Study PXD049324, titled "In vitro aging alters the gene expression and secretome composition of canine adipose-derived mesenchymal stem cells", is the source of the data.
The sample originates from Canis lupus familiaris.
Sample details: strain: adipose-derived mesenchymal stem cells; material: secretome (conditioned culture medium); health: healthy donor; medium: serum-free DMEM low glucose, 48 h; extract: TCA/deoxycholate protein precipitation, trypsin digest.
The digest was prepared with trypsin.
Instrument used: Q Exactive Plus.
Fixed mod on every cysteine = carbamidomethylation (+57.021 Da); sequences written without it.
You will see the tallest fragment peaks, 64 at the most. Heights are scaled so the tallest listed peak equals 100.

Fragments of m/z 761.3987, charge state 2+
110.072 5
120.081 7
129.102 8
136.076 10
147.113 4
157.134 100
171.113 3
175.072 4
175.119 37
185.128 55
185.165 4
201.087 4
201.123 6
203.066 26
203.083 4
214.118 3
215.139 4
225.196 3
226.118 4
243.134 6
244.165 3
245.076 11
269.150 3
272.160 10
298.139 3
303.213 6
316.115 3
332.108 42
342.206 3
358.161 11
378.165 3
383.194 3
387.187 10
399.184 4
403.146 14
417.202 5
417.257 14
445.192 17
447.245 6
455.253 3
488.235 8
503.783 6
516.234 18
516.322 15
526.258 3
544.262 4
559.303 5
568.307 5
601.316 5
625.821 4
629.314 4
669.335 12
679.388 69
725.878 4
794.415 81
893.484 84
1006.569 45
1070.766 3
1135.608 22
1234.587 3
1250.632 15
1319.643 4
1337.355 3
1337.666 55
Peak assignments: 175.119 y1; 303.213 y2; 417.257 y3; 516.322 y4; 679.388 y5; 794.415 y6; 893.484 y7; 447.245 y7^2; 1006.569 y8; 503.783 y8^2; 1135.608 y9; 568.307 y9^2; 1250.632 y10; 625.821 y10^2; 1337.666 y11; 669.335 y11^2; 725.878 y12^2; 185.128 b2; 272.160 b3; 387.187 b4; 516.234 b5; 629.314 b6; 559.303 y9-18^2; 1319.643 y11-18; 157.134 a2; 244.165 a3; 488.235 a5; 601.316 a6; 175.072 int(SD-28); 201.123 int(LS); 203.066 int(SD); 214.118 int(VN); 215.139 int(EL-28); 243.134 int(EL); 245.076 int(DE); 332.108 int(SDE); 358.161 int(DEL); 378.165 int(VDY); 445.192 int(LSDE); 136.076 Imm-Y
First choice: ALSDELVDYVNKR
Confidence in the match: secure, 99%
Runners-up: none
Chemical formula: C66H108N18O23; Calculated monoisotopic mass: 1520.7835 Da; Error: -0.4 ppm; Backbone bonds with an ion: 12 of 12; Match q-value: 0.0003